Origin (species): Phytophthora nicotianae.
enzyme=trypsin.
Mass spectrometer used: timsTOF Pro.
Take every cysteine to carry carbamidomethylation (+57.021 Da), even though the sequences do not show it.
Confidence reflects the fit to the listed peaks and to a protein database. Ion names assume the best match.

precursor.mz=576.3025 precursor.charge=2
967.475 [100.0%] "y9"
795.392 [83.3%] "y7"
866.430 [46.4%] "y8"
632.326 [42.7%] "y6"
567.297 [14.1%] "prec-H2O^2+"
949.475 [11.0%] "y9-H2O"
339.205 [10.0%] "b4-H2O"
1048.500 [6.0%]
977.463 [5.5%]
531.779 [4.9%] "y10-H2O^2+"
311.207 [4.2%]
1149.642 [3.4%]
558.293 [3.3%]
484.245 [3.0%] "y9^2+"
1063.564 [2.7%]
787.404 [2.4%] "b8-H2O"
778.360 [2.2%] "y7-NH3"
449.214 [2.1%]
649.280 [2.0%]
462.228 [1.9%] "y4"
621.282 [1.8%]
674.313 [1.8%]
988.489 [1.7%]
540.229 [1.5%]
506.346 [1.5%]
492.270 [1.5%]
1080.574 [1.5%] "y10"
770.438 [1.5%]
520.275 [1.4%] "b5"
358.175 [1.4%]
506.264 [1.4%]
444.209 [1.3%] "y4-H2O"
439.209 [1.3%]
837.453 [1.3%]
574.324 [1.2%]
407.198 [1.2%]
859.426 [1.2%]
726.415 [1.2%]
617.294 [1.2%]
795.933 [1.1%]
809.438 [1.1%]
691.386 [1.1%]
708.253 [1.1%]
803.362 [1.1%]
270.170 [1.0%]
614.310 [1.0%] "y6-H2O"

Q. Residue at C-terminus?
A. That is lysine (K).

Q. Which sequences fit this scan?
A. ALTAYGLDAEK (prob. 0.99)

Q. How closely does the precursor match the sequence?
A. The error is +3.0 ppm, given a calculated m/z of 576.3008.

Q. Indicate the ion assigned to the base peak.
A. m/z 967.475, ion y9, the last 9 residues (TAYGLDAEK), charge 1+.

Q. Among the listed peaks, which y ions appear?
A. y4, y6, y7, y8, y9 and y10.